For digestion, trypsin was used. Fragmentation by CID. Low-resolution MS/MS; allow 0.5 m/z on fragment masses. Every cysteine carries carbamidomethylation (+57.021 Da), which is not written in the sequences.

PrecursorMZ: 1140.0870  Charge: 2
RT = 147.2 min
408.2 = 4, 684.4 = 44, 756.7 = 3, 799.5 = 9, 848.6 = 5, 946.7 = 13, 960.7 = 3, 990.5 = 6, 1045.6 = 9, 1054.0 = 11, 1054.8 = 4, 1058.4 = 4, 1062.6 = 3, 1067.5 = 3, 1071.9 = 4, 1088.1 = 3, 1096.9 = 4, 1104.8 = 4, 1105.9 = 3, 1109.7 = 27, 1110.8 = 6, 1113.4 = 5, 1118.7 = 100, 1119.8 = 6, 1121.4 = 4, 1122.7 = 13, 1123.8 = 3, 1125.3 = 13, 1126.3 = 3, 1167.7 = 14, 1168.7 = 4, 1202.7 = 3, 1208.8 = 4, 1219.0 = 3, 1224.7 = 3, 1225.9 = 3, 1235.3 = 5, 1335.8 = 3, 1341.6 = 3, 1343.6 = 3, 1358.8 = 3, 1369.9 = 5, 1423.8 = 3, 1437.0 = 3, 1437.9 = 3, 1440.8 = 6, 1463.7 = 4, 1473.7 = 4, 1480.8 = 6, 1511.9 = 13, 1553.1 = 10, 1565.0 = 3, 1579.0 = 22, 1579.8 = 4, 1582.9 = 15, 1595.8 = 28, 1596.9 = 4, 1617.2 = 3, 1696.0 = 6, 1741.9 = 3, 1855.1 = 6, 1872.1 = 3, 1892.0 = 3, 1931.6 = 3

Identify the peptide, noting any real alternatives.
[+43.0058]-EQSPVIAAASDRLVDYLGGFK (good, 85%)

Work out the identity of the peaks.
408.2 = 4 y4, 684.4 = 44 y6, 756.7 = 3 y14²⁺, 799.5 = 9 y7, 848.6 = 5 y16²⁺, 946.7 = 13 y18²⁺, 960.7 = 3 none, 990.5 = 6 none, 1045.6 = 9 none, 1054.0 = 11 y20²⁺, 1054.8 = 4 none, 1058.4 = 4 none, 1062.6 = 3 none, 1067.5 = 3 none, 1071.9 = 4 none, 1088.1 = 3 none, 1096.9 = 4 none, 1104.8 = 4 none, 1105.9 = 3 none, 1109.7 = 27 none, 1110.8 = 6 none, 1113.4 = 5 none, 1118.7 = 100 none, 1119.8 = 6 none, 1121.4 = 4 none, 1122.7 = 13 none, 1123.8 = 3 none, 1125.3 = 13 none, 1126.3 = 3 none, 1167.7 = 14 y10, 1168.7 = 4 y10+i, 1202.7 = 3 none, 1208.8 = 4 none, 1219.0 = 3 none, 1224.7 = 3 none, 1225.9 = 3 none, 1235.3 = 5 none, 1335.8 = 3 none, 1341.6 = 3 none, 1343.6 = 3 none, 1358.8 = 3 none, 1369.9 = 5 y12, 1423.8 = 3 y13-NH3, 1437.0 = 3 none, 1437.9 = 3 none, 1440.8 = 6 y13, 1463.7 = 4 none, 1473.7 = 4 none, 1480.8 = 6 b14, 1511.9 = 13 y14, 1553.1 = 10 none, 1565.0 = 3 y15-H2O, 1579.0 = 22 b15-NH3, 1579.8 = 4 b15-NH3+i, 1582.9 = 15 y15, 1595.8 = 28 b15, 1596.9 = 4 b15+i, 1617.2 = 3 none, 1696.0 = 6 y16, 1741.9 = 3 b16-NH3, 1855.1 = 6 b17-NH3, 1872.1 = 3 b17, 1892.0 = 3 y18, 1931.6 = 3 none

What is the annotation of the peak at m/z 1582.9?
The m/z 1582.9 peak is y15, meaning the last 15 residues (AAASDRLVDYLGGFK), charge 1+.

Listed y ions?
y4, y6, y7, y10, y12, y13, y14, y15, y16, y18 and y20.

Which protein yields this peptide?
6-phospho-5-dehydro-2-deoxy-D-gluconate aldolase (iolJ, P42420), residues 41 to 61.